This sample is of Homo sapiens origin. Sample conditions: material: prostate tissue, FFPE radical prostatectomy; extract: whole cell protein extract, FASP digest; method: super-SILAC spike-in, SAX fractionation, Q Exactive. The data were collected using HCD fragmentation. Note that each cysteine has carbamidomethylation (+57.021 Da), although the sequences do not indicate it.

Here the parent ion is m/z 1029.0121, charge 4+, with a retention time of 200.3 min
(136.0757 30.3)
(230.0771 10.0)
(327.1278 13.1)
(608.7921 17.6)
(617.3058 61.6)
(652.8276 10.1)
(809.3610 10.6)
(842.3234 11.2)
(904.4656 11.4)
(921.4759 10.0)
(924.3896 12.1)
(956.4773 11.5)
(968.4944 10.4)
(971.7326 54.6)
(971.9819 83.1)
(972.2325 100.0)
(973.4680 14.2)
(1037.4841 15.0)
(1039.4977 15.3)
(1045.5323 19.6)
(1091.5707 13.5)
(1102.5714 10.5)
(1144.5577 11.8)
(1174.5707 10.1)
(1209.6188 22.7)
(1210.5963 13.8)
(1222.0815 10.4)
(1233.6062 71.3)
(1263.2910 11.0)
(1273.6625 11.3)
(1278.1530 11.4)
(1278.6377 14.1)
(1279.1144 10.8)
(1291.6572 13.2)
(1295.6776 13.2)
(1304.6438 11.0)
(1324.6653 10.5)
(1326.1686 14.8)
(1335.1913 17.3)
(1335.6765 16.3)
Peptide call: NDPPM(+15.99)EAAGFTAQVIILNHPGQISAGYAPVLDCHTAHIA
How sure: 0.90
Mods: oxidation on M5
Chemical formula: C181H278N50O56S2
Cleavages seen: 10 of 38
Protein match: Elongation factor 1-alpha 1 (EEF1A1, P68104)
Residues: 331-369
Species: Homo sapiens
Measured neutral mass: 4112.019 Da
Matched peaks: immonium Y 136.0757, b2 230.0771, b3 327.1278, y11^2 617.3058, y12^2 652.8276, y7 809.3610, b8 842.3234, y8 924.3896, y37^4 971.7326, y37^4+i 971.9819, y37^4+2i 972.2325, y9 1037.4841, y20^2 1039.4977, y11 1233.6062, y24^2 1278.1530, y12 1304.6438, y25-17^2 1326.1686